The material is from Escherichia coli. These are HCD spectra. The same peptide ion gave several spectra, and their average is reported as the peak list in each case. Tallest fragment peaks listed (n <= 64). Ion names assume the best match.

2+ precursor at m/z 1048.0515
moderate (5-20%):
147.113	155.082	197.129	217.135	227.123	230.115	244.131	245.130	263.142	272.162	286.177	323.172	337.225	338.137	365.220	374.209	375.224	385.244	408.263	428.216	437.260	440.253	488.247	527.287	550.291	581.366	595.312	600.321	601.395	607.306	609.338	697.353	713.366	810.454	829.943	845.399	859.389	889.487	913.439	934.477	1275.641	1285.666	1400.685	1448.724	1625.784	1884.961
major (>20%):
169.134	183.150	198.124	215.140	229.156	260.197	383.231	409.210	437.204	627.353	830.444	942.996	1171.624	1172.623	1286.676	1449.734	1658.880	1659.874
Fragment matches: y1 +K (147.113); y2 +L (260.197); y3 +D (375.224); y5 +II (601.395); y10 (1171.624); y11 +N(+0.98) (1286.676); y12 +Y (1449.734); y14 +PI (1659.874); y14 2+ (830.444); y16 +PQ (1884.961); y16 2+ (942.996); y16-NH3 2+ (934.477); a2 (183.150); int. PQP (323.172); int. PIY (374.209); y10 M+1 (1172.623)
Proposed sequence: PLPQPIYN(+0.98)PTEQDIIDLK (99%)
Modifications: deamidation on N8; Chemical formula: C96H151N21O31; Share of listed intensity explained: 38%; Bond coverage: 9 of 17; Protein: Catalase-peroxidase (katG, P13029); Protein's organism: Escherichia coli